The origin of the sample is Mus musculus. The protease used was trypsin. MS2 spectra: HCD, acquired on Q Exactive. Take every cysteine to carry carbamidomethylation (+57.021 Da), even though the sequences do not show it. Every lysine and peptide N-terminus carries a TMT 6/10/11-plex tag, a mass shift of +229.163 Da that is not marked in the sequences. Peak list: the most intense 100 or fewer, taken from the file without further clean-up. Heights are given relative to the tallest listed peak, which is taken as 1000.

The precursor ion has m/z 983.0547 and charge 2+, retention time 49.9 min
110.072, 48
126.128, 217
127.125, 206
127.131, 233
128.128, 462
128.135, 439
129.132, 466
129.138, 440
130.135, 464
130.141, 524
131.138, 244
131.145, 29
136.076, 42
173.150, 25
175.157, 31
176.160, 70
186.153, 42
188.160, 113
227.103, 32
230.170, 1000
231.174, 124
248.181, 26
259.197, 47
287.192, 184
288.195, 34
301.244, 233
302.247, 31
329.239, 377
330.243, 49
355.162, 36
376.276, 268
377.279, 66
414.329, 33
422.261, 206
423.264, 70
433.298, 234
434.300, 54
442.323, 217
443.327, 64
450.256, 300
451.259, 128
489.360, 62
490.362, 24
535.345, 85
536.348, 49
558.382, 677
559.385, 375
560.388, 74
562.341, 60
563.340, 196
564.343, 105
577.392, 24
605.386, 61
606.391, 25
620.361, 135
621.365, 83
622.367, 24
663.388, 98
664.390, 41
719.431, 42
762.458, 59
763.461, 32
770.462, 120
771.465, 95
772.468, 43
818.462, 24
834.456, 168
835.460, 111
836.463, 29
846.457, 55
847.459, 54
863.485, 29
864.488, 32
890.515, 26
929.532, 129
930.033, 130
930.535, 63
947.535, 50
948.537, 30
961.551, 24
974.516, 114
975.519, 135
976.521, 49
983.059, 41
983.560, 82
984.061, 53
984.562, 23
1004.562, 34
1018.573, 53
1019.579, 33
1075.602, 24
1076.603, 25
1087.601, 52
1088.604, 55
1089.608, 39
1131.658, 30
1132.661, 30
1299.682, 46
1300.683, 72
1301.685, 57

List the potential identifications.
VLYNDLGAQVTEGK (confidence 0.99)

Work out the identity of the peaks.
126.128	reporter
127.125	reporter
127.131	reporter
128.128	reporter
128.135	reporter
129.132	reporter
129.138	reporter
130.135	reporter
130.141	reporter
131.138	reporter
131.145	reporter
136.076	Y immonium
230.170	whole tag
231.174	whole tag 13C
301.244	a1
302.247	a1 13C
329.239	b1
330.243	b1 13C
376.276	y1
377.279	y1 13C
414.329	a2
433.298	y2
434.300	y2 13C
442.323	b2
443.327	b2 13C
562.341	y3
577.392	a3
605.386	b3
606.391	b3 13C
663.388	y4
664.390	y4 13C
719.431	b4
762.458	y5
763.461	y5 13C
834.456	b5
835.460	b5 13C
836.463	b5 13C2
890.515	y6
929.532	b6-H2O
930.535	b6-H2O 13C
947.535	b6
948.537	b6 13C
961.551	y7
983.059	precursor(2+)
983.560	precursor(2+) 13C
984.061	precursor(2+) 13C2
984.562	precursor(2+) 13C3
1004.562	b7
1018.573	y8
1019.579	y8 13C
1075.602	b8
1076.603	b8 13C
1131.658	y9
1132.661	y9 13C

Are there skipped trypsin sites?
No missed sites.

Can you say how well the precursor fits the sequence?
A theoretical m/z of 983.0565 puts the error at -1.8 ppm.